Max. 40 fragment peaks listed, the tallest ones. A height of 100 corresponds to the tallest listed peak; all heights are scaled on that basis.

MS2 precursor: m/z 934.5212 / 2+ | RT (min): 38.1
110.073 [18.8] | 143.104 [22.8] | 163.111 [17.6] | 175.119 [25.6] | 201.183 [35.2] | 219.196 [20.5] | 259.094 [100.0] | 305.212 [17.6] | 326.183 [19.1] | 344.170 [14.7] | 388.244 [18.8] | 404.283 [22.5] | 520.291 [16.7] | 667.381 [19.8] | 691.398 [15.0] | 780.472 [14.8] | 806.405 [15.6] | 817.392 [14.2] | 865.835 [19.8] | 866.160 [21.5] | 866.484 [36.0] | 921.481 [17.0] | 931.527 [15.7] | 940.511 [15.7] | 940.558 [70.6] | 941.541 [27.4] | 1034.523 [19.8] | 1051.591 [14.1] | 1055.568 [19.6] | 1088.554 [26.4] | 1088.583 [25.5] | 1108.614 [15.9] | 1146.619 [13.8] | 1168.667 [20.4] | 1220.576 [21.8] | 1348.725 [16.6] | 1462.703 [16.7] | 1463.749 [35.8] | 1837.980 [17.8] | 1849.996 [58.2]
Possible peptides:
1. [iTRAQ8plex]-TNFLSALSGVGSSPAR (prob. 0.90)
Mods: an iTRAQ 8-plex tag on the N-terminus
Formula: C74[13C]7H134N23[15N]O26
Intensity explained: 16%
Cleavages seen: 5 of 15
Organism: Arachis hypogaea
Measured neutral mass: 1867.028 Da
Fragment ions:
y1: 175.119
y12: 1088.583
y14: 1348.725
b3: 667.381
b7: 1051.591
y3-NH3: 326.183
b6-NH3: 921.481
cleaved tag: 305.212

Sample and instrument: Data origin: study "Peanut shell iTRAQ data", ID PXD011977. Derived from Arachis hypogaea. Sample conditions: run type: fraction series; material: shell; extract: high-pH reversed-phase peptide fraction; itraq channels: mixed treatment conditions. Enzyme: trypsin. Acquired on TripleTOF 5600.